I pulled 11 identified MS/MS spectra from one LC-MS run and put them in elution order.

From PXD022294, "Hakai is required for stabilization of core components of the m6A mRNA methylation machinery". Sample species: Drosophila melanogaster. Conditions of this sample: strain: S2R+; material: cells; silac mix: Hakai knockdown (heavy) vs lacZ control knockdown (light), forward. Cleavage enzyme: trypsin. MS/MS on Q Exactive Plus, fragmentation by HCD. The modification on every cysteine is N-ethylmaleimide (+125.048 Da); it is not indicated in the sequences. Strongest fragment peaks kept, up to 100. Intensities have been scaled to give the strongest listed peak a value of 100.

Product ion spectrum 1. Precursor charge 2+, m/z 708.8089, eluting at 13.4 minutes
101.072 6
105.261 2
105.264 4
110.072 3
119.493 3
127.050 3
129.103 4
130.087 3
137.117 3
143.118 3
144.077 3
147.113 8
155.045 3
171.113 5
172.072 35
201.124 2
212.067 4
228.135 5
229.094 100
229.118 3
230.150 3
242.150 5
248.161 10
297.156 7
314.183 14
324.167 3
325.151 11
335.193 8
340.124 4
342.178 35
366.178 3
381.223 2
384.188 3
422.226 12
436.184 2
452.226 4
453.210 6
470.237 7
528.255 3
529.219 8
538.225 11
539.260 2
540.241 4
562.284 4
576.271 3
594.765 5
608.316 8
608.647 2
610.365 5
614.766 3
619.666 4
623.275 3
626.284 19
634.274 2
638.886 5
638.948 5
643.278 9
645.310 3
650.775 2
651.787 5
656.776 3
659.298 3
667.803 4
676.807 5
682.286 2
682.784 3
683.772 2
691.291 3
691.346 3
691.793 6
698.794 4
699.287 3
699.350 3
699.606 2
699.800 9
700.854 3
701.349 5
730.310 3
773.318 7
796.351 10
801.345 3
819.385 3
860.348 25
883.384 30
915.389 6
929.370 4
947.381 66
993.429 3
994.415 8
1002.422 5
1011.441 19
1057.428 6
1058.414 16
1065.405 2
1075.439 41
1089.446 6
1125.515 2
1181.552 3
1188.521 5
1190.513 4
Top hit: NGGLQSSM[+15.9949]GM[+15.9949]SSTK
Probability correct: 99%
Other possibilities: -
Fragment matches: y(1) +K = 147.11; y(2) +T = 248.16; y(3) +S = 335.19; y(4) +S = 422.23; y(6) +GM[+15.9949] = 626.28; y(7) +M[+15.9949] = 773.32; y(8) +S = 860.35; y(9) +S = 947.38; y(10) +Q = 1075.44; y(10)²⁺ = 538.23; y(11) +L = 1188.52; y(11)²⁺ = 594.77; y(12)²⁺ +G = 623.28; y(13)²⁺ +G = 651.79; b(2) +NG = 172.07; b(3) +G = 229.09; b(4) +L = 342.18; b(5) +Q = 470.24; y(1)-H2O = 129.10; y(1)-NH3 = 130.09; y(2)-H2O = 230.15; y(6)-CH4SO = 562.28; y(8)-CH4SO = 796.35; y(9)-CH4SO = 883.38; y(9)-H2O = 929.37; y(10)-CH4SO = 1011.44; y(10)-H2O = 1057.43; y(10)-NH3 = 1058.41; y(10)-H2O²⁺ = 529.22; y(12)-CH4SO = 1181.55; y(12)-NH3²⁺ = 614.77; y(13)-NH3²⁺ = 643.28; b(2)-NH3 = 155.05; b(3)-NH3 = 212.07; b(4)-H2O = 324.17; b(4)-NH3 = 325.15; b(5)-H2O = 452.23; b(5)-NH3 = 453.21; b(6)-H2O = 539.26; b(6)-NH3 = 540.24; b(11)-NH3 = 1065.41; a(2) = 144.08; a(4) = 314.18; prec-CH4SO²⁺ = 676.81; prec-H2O²⁺ = 699.80; int. GL-CO = 143.12; int. GL = 171.11; int. GGL = 228.14; int. LQ = 242.15; immonium Q = 101.07

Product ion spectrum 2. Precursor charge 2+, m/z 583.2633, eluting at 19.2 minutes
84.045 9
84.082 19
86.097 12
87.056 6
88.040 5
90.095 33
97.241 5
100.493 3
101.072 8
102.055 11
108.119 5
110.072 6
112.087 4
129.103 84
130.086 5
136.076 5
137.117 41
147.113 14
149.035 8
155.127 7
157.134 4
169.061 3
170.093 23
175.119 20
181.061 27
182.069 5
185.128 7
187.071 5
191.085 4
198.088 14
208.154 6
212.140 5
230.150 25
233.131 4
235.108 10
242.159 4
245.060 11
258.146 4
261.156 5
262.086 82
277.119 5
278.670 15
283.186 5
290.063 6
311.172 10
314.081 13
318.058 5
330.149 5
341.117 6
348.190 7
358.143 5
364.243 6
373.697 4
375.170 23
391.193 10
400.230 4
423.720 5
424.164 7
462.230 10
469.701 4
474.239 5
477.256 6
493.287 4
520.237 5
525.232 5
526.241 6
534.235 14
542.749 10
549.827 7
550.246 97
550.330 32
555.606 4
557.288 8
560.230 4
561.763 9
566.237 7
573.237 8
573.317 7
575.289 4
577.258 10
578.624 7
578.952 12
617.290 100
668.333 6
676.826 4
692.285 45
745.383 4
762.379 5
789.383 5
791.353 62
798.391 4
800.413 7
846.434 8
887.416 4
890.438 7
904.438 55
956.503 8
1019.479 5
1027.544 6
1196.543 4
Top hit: NM[+15.9949]LVDDNSNK
Probability correct: 99%
Other possibilities: -
Fragment matches: y(1) +K = 147.11; y(2) +N = 261.16; y(3) +S = 348.19; y(4) +N = 462.23; y(5) +D = 577.26; y(6) +D = 692.29; y(7) +V = 791.35; y(8) +L = 904.44; y(9)²⁺ +M[+15.9949] = 526.24; b(2) +NM[+15.9949] = 262.09; b(3) +L = 375.17; b(4) +V = 474.24; y(1)-H2O = 129.10; y(1)-NH3 = 130.09; y(5)-NH3 = 560.23; y(8)-NH3 = 887.42; b(2)-CH4SO = 198.09; b(2)-NH3 = 245.06; b(3)-CH4SO = 311.17; b(3)-NH3 = 358.14; a(1) = 87.06; immonium K-NH3 = 84.08; immonium L/I = 86.10; immonium D = 88.04

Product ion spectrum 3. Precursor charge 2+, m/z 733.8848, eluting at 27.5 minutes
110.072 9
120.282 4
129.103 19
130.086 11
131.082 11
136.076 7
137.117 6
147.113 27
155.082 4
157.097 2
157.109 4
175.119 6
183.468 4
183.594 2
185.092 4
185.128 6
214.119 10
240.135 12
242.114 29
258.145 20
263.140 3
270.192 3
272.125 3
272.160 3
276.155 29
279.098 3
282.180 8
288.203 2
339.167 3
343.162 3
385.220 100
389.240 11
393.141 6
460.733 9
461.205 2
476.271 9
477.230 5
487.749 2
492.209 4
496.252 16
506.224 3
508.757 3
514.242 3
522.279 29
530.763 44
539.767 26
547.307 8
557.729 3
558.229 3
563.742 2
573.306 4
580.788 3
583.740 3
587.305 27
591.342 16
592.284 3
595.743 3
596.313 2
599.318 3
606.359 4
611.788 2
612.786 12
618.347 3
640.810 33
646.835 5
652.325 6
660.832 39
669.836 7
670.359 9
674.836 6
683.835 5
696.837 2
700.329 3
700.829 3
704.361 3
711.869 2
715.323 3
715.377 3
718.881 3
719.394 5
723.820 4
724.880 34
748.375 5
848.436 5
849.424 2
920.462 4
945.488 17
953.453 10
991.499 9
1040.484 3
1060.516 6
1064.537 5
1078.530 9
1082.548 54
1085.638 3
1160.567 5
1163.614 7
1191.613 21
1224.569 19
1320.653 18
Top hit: RIDHPETAASIEK
Probability correct: 99%
Other possibilities: -
Fragment matches: y(1) +K = 147.11; y(2) +E = 276.16; y(3) +I = 389.24; y(4) +S = 476.27; y(5) +A = 547.31; y(6) +A = 618.35; y(7) +T = 719.39; y(8) +E = 848.44; y(9) +P = 945.49; y(10) +H = 1082.55; b(2) +RI = 270.19; b(3) +D = 385.22; b(4) +H = 522.28; b(6) +PE = 748.38; b(7) +T = 849.42; b(8) +A = 920.46; b(8)²⁺ = 460.73; b(9) +A = 991.50; b(9)²⁺ = 496.25; b(10) +S = 1078.53; b(10)²⁺ = 539.77; b(11) +I = 1191.61; b(11)²⁺ = 596.31; b(12) +E = 1320.65; b(12)²⁺ = 660.83; y(1)-H2O = 129.10; y(1)-NH3 = 130.09; y(2)-H2O = 258.15; y(10)-H2O = 1064.54; y(12)-H2O²⁺ = 646.84; b(10)-H2O = 1060.52; b(10)-H2O²⁺ = 530.76; b(11)-H2O²⁺ = 587.31; b(12)-NH3²⁺ = 652.33; a(11) = 1163.61; prec-H2O²⁺ = 724.88; int. ASI = 272.16; immonium H = 110.07

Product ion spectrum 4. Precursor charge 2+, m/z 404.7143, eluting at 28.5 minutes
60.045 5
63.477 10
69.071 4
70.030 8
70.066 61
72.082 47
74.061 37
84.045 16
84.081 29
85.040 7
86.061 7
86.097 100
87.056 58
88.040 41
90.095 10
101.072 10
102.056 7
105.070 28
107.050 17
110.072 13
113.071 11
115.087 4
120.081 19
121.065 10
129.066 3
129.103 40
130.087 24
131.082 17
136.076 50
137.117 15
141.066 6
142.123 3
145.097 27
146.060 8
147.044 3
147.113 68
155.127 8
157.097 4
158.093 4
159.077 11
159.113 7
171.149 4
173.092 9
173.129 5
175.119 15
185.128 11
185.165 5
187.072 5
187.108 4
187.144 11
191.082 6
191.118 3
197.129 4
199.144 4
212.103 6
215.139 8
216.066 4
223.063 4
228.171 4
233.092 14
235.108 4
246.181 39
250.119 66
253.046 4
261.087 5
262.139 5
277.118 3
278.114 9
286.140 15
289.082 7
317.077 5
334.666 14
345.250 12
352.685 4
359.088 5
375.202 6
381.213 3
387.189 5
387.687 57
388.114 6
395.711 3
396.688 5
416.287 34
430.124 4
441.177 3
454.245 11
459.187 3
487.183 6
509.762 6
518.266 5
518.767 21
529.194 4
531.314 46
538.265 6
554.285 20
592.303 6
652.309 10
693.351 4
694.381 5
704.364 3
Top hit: NYDAVVK
Probability correct: 99%
Other possibilities: -
Fragment matches: y(1) +K = 147.11; y(2) +V = 246.18; y(3) +V = 345.25; y(4) +A = 416.29; y(5) +D = 531.31; y(6) +Y = 694.38; b(2) +NY = 278.11; y(1)-H2O = 129.10; y(1)-NH3 = 130.09; y(2)-H2O = 228.17; b(2)-NH3 = 261.09; a(1) = 87.06; a(2) = 250.12; prec-H2O²⁺ = 395.71; int. DAV = 286.14; immonium V = 72.08; immonium K-NH3 = 84.08; immonium D = 88.04; immonium Y = 136.08

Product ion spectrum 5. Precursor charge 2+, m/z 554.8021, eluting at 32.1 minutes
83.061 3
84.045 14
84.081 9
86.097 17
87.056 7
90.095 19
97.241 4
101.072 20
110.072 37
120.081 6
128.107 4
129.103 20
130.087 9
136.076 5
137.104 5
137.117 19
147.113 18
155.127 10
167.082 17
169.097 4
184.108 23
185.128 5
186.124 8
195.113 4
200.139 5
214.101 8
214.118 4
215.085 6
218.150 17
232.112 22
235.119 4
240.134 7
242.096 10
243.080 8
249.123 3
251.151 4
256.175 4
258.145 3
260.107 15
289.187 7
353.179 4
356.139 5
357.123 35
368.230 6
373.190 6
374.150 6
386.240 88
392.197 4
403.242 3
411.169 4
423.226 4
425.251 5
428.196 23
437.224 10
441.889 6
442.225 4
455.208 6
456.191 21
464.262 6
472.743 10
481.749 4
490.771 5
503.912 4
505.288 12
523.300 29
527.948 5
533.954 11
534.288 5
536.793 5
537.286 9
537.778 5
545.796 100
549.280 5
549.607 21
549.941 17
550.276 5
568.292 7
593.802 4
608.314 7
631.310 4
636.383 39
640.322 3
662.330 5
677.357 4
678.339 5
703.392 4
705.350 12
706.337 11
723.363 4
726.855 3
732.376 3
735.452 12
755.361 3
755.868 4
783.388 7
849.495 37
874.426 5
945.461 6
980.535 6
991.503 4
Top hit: QMNVLHPAAK
Probability correct: 99%
Other possibilities: -
Fragment matches: y(1) +K = 147.11; y(2) +A = 218.15; y(3) +A = 289.19; y(4) +P = 386.24; y(5) +H = 523.30; y(6) +L = 636.38; y(7) +V = 735.45; y(7)²⁺ = 368.23; y(8) +N = 849.50; y(8)²⁺ = 425.25; y(9) +M = 980.54; y(9)²⁺ = 490.77; b(2) +QM = 260.11; b(3) +N = 374.15; b(6) +VLH = 723.36; b(9)²⁺ +PAA = 481.75; y(1)-H2O = 129.10; y(1)-NH3 = 130.09; y(2)-H2O = 200.14; b(2)-H2O = 242.10; b(2)-NH3 = 243.08; b(3)-H2O = 356.14; b(3)-NH3 = 357.12; b(4)-H2O = 455.21; b(4)-NH3 = 456.19; b(5)-H2O = 568.29; b(6)-H2O = 705.35; b(6)-NH3 = 706.34; b(6)-H2O²⁺ = 353.18; b(8)-NH3 = 874.43; b(8)-H2O²⁺ = 437.22; b(9)-NH3 = 945.46; b(9)-H2O²⁺ = 472.74; a(1) = 101.07; a(2) = 232.11; prec-H2O²⁺ = 545.80; int. PA = 169.10; int. NV-CO = 186.12; int. NV = 214.12; int. HP = 235.12; int. PAA = 240.13; int. LH = 251.15; int. NVLH = 464.26; immonium Q-NH3 = 84.05; immonium K-NH3 = 84.08; immonium L/I = 86.10; immonium N = 87.06; immonium H = 110.07

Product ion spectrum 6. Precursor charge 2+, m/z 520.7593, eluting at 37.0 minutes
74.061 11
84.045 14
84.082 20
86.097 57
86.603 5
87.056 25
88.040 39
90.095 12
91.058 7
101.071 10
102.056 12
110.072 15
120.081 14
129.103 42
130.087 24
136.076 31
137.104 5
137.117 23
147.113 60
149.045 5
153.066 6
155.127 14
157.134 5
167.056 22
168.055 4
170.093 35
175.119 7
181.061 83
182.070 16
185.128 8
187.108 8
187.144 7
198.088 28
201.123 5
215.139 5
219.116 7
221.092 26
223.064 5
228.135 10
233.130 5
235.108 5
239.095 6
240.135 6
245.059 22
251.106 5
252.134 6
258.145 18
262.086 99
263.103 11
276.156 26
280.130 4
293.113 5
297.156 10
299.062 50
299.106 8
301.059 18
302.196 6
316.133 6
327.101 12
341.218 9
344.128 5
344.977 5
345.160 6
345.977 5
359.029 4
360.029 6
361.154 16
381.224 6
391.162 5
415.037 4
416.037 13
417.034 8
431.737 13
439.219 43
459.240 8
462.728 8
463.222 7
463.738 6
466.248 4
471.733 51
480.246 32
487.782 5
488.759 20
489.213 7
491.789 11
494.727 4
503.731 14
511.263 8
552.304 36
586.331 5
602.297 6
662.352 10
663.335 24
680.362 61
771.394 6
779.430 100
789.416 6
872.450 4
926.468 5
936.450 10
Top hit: NM[+15.9949]VQLYEK
Probability correct: 99%
Other possibilities: -
Fragment matches: y(1) +K = 147.11; y(2) +E = 276.16; y(3) +Y = 439.22; y(4) +L = 552.30; y(5) +Q = 680.36; y(6) +V = 779.43; y(7) +M[+15.9949] = 926.47; y(7)²⁺ = 463.74; b(2) +NM[+15.9949] = 262.09; b(3) +V = 361.15; b(4) +Q = 489.21; b(5) +L = 602.30; y(1)-H2O = 129.10; y(1)-NH3 = 130.09; y(2)-H2O = 258.15; y(5)-H2O = 662.35; y(5)-NH3 = 663.34; y(7)-CH4SO²⁺ = 431.74; b(2)-CH4SO = 198.09; b(2)-NH3 = 245.06; b(3)-CH4SO = 297.16; b(3)-NH3 = 344.13; a(1) = 87.06; prec-CH4SO²⁺ = 488.76; int. VQ = 228.14; int. YE = 293.11; int. VQL = 341.22; immonium E-H2O = 84.05; immonium K-NH3 = 84.08; immonium L/I = 86.10; immonium Q = 101.07; immonium E = 102.06; immonium Y = 136.08

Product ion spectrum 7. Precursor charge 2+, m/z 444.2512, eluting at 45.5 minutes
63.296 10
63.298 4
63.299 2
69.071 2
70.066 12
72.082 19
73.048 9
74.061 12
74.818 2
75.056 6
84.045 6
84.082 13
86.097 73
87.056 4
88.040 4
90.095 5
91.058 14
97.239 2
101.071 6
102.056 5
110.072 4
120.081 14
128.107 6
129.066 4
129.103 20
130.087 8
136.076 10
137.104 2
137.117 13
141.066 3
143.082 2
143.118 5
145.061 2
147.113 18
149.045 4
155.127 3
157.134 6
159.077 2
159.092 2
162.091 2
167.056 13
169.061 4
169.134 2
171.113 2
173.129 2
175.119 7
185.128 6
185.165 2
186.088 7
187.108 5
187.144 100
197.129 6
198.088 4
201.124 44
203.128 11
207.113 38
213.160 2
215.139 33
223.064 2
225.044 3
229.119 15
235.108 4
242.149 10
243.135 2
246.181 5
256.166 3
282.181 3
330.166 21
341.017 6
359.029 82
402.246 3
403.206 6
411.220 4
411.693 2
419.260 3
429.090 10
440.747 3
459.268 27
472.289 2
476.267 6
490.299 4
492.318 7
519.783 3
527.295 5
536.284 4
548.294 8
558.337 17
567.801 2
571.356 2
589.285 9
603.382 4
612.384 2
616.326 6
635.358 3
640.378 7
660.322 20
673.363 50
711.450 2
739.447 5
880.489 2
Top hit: TLDVGGVAR
Probability correct: 98%
Other possibilities: -
Fragment matches: y(1) +R = 175.12; y(4) +GVA = 402.25; y(5) +G = 459.27; y(6) +V = 558.34; y(7) +D = 673.36; b(2) +TL = 215.14; b(3) +D = 330.17; b(2)-H2O = 197.13; b(4)-H2O = 411.22; a(1) = 74.06; a(2) = 187.14; immonium V = 72.08; immonium L/I = 86.10; immonium D = 88.04

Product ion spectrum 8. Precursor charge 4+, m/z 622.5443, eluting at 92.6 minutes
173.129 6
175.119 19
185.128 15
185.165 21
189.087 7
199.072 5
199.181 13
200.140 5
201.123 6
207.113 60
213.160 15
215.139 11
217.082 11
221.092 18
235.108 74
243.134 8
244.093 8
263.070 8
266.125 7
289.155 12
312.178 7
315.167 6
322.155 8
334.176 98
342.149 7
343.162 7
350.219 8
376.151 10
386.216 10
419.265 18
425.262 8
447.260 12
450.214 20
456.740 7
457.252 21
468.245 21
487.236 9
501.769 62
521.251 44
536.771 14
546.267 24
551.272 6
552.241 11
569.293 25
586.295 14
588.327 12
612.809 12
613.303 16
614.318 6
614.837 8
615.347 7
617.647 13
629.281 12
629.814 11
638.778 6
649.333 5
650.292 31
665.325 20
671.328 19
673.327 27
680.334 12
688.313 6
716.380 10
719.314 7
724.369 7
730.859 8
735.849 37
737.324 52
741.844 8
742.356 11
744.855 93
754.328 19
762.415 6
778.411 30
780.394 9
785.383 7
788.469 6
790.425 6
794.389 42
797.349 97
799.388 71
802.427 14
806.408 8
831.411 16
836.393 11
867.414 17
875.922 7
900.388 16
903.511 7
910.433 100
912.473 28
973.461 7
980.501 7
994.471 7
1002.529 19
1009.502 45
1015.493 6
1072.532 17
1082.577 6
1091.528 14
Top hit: IVHSHFDHVWTEVYSEAQM[+15.9949]R
Probability correct: 99%
Other possibilities: -
Fragment matches: y(1) +R = 175.12; y(2) +M[+15.9949] = 322.16; y(3) +Q = 450.21; y(4) +A = 521.25; y(5) +E = 650.29; y(6) +S = 737.32; y(7) +Y = 900.39; b(2) +IV = 213.16; b(3) +H = 350.22; b(8) = 973.46; b(8)²⁺ = 487.24; b(9) +V = 1072.53; b(9)²⁺ = 536.77; b(10)²⁺ +W = 629.81; b(11)²⁺ +T = 680.33; b(12)²⁺ +E = 744.86; b(13)²⁺ +V = 794.39; b(14)²⁺ +Y = 875.92; y(3)-CH4SO = 386.22; y(4)-CH4SO = 457.25; y(5)-CH4SO = 586.30; y(6)-CH4SO = 673.33; y(6)-H2O = 719.31; y(7)-CH4SO = 836.39; b(11)-H2O²⁺ = 671.33; b(12)-H2O²⁺ = 735.85; b(13)-H2O²⁺ = 785.38; b(15)-H2O²⁺ = 910.43; a(2) = 185.17

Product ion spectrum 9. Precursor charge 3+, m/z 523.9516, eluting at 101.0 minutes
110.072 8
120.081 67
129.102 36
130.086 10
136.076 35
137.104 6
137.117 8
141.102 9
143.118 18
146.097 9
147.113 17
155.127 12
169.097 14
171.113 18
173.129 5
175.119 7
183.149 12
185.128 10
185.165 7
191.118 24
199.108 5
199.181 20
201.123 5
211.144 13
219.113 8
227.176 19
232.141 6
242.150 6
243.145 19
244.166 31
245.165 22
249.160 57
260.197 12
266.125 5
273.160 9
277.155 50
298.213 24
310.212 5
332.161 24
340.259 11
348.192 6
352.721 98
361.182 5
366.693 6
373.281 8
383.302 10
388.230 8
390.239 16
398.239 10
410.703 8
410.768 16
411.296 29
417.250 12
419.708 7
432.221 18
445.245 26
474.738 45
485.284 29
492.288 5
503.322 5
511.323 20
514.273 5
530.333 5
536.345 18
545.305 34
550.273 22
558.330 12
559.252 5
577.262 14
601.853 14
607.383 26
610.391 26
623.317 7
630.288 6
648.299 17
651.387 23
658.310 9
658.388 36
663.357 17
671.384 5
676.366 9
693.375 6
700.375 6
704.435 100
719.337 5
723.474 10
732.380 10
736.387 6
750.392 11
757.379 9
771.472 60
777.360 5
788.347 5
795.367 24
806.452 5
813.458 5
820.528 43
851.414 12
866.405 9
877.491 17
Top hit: AFKEFDGAPAYLLK
Probability correct: 99%
Other possibilities: -
Fragment matches: y(1) +K = 147.11; y(2) +L = 260.20; y(3) +L = 373.28; y(4) +Y = 536.35; y(5) +A = 607.38; y(6) +P = 704.44; y(6)²⁺ = 352.72; y(12)²⁺ = 676.37; b(2) +AF = 219.11; b(5) +KEF = 623.32; b(7) +DG = 795.37; b(8) +A = 866.41; y(1)-H2O = 129.10; y(1)-NH3 = 130.09; b(7)-H2O = 777.36; a(2) = 191.12; int. PAY = 332.16; int. AYL = 348.19; int. PAYL = 445.25; int. PAYLL = 558.33; immonium F = 120.08; immonium Y = 136.08
Another precursor seems to contribute: YIILLAEGR, charge 2, m/z 524.32; its peaks: y(1) = 175.12; y(2) = 232.14; b(2) = 277.16; y(3) = 361.18; b(3) = 390.24; y(4) = 432.22; b(4) = 503.32; y(5) = 545.31; y(6) = 658.39; y(7) = 771.47

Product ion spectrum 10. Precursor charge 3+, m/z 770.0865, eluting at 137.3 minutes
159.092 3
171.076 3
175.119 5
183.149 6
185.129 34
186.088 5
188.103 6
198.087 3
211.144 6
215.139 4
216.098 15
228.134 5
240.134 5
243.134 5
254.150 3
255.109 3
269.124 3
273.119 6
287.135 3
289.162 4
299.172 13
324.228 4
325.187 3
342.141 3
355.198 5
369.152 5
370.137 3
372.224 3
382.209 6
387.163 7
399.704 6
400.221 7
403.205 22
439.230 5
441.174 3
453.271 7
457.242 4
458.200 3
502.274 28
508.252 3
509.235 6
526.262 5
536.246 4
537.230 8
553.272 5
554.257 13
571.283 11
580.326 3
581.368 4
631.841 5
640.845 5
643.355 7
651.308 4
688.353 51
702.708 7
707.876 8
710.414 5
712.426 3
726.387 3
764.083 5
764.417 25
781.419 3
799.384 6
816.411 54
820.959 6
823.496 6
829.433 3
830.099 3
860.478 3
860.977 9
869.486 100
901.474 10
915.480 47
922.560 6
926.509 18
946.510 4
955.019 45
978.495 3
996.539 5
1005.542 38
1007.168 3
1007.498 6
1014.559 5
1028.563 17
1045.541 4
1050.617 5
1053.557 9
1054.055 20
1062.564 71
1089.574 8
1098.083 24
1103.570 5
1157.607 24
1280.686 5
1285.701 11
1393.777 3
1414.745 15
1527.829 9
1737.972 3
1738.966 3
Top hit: LANTGNPIIEKEIVQWVNNR
Probability correct: 99%
Other possibilities: -
Fragment matches: y(1) +R = 175.12; y(2) +N = 289.16; y(3) +N = 403.21; y(4) +V = 502.27; y(5) +W = 688.35; y(6) +Q = 816.41; y(7) +V = 915.48; y(8) +I = 1028.56; y(9) +E = 1157.61; y(10) +K = 1285.70; y(10)²⁺ = 643.36; y(11) +E = 1414.75; y(11)²⁺ = 707.88; y(12) +I = 1527.83; y(12)²⁺ = 764.42; y(13)²⁺ +I = 820.96; y(14) +P = 1737.97; y(14)²⁺ = 869.49; y(15)²⁺ +N = 926.51; y(16)²⁺ +G = 955.02; y(17)²⁺ +T = 1005.54; y(18)²⁺ +N = 1062.56; y(19)²⁺ +A = 1098.08; b(2) +LA = 185.13; b(3) +N = 299.17; b(4) +T = 400.22; b(5) +G = 457.24; b(6) +N = 571.28; b(8) +PI = 781.42; b(12) = 1280.69; b(12)²⁺ = 640.85; b(13) +I = 1393.78; y(6)-NH3 = 799.38; y(14)-H2O²⁺ = 860.48; y(14)-NH3²⁺ = 860.98; y(16)-NH3²⁺ = 946.51; y(17)-H2O²⁺ = 996.54; y(18)-H2O²⁺ = 1053.56; y(18)-NH3²⁺ = 1054.06; y(19)-NH3²⁺ = 1089.57; b(4)-H2O = 382.21; b(5)-H2O = 439.23; b(6)-H2O = 553.27; b(6)-NH3 = 554.26; b(7)-NH3 = 651.31; b(12)-H2O²⁺ = 631.84; a(4) = 372.22; prec-H2O³⁺ = 764.08; int. PI-CO = 183.15; int. AN = 186.09; int. NT-CO = 188.10; int. NT-H2O = 198.09; int. PI = 211.14; int. IE-CO = 215.14; int. NT = 216.10; int. VQ = 228.13; int. IE = 243.13; int. NTG-H2O = 255.11; int. GNP = 269.12; int. NTG = 273.12; int. ANT = 287.14; int. PII = 324.23; int. NPI = 325.19; int. NTGN = 387.16; int. PIIE = 453.27; int. PIIEK = 581.37; int. PIIEKE = 710.41; immonium W = 159.09; y(14)+i = 1738.97

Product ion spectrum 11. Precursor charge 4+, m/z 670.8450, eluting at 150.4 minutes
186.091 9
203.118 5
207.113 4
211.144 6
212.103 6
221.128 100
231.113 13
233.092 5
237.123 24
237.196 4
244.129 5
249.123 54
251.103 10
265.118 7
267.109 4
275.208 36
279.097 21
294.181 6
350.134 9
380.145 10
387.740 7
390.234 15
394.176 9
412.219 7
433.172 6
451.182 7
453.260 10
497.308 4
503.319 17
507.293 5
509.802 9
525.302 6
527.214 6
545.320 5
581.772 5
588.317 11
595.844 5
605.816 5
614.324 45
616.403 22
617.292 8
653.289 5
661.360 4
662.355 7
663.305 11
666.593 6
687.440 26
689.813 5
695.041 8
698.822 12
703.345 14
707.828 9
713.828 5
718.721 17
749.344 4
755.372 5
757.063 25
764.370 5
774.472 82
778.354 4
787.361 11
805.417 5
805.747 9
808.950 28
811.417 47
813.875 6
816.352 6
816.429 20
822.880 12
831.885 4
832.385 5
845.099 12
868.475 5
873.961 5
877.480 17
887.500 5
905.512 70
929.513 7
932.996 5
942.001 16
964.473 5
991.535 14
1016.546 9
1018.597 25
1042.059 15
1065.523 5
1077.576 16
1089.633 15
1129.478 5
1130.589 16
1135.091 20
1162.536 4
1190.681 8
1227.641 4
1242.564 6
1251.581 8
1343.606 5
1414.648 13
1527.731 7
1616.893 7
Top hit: FTYDATVEHPSELTALMSALIDKK
Probability correct: 99%
Other possibilities: -
Fragment matches: y(2) +KK = 275.21; y(3) +D = 390.23; y(4) +I = 503.32; y(5) +L = 616.40; y(6) +A = 687.44; y(7) +S = 774.47; y(7)²⁺ = 387.74; y(8) +M = 905.51; y(8)²⁺ = 453.26; y(9) +L = 1018.60; y(9)²⁺ = 509.80; y(10) +A = 1089.63; y(10)²⁺ = 545.32; y(11) +T = 1190.68; y(11)²⁺ = 595.84; y(15) = 1616.89; y(15)²⁺ = 808.95; y(16)²⁺ +H = 877.48; y(17)²⁺ +E = 942.00; y(18)²⁺ +V = 991.54; y(18)³⁺ = 661.36; y(19)²⁺ +T = 1042.06; y(19)³⁺ = 695.04; y(20)²⁺ +A = 1077.58; y(20)³⁺ = 718.72; y(21)²⁺ +D = 1135.09; y(21)³⁺ = 757.06; y(22)³⁺ +Y = 811.42; y(23)³⁺ +T = 845.10; b(2) +FT = 249.12; b(4) +YD = 527.21; b(15)²⁺ = 831.89; y(8)-H2O = 887.50; y(16)-H2O²⁺ = 868.48; y(17)-H2O²⁺ = 933.00; b(2)-H2O = 231.11; b(3)-H2O = 394.18; b(14)-H2O²⁺ = 787.36; b(15)-H2O²⁺ = 822.88; a(2) = 221.13; prec-NH3⁴⁺ = 666.59; int. TY-CO = 237.12; int. DK = 244.13; int. YD-CO = 251.10; int. TY = 265.12; int. EH = 267.11; int. YD = 279.10; int. YDA = 350.13; int. TYD = 380.15; int. TYDA = 451.18; b(15)²⁺+i = 832.39